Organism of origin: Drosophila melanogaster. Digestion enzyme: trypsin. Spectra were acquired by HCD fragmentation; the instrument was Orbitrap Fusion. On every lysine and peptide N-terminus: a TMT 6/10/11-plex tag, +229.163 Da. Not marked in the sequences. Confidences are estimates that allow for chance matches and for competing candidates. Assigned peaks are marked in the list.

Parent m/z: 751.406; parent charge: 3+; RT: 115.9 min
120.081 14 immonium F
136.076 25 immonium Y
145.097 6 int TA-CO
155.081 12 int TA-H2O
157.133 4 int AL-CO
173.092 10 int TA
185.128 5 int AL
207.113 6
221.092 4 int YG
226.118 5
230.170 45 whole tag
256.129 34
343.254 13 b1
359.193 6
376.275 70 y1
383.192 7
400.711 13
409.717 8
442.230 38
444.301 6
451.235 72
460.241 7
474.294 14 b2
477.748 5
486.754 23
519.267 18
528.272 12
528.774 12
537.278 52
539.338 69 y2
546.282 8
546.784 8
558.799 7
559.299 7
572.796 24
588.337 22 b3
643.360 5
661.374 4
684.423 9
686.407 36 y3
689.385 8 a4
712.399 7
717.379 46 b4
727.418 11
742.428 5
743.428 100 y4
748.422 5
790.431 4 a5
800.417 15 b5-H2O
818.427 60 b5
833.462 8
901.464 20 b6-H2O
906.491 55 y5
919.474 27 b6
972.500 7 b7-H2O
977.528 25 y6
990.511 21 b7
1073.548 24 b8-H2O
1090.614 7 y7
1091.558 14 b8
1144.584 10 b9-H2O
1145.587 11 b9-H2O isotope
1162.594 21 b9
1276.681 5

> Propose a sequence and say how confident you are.
1. LMNETTATALAYGFYK - confident

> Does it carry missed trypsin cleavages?
No missed sites.